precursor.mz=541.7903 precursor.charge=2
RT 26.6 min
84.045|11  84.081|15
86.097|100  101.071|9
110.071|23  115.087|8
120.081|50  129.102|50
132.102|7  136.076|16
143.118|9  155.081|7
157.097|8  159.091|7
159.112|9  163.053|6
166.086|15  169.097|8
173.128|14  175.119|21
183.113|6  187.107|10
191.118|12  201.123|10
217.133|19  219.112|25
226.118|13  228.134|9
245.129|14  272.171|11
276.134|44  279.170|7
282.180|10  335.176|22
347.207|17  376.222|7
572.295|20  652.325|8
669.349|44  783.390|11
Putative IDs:
  VSLNPPWNR: 0.99
Monoisotopic mass: 1081.5669 Da
Cleavages seen: 5 of 8
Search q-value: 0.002
Order not fixed by the main ion series: V1-S2, P6-N8
Annotated peaks:
| m/z | ion |
|---|---|
| 175.119 | y1 |
| 572.295 | y4 |
| 669.349 | y5 |
| 335.176 | y5(2+) |
| 783.390 | y6 |
| 187.107 | b2 |
| 652.325 | y5-NH3 |
| 169.097 | b2-H2O |
| 282.180 | b3-H2O |
| 159.112 | a2 |
| 86.097 | immonium L/I |
| 159.091 | immonium W |

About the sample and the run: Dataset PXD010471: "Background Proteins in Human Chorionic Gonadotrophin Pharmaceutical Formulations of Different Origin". The sample analysed here came from Homo sapiens. The sample was digested using trypsin. These are HCD spectra acquired on Q Exactive.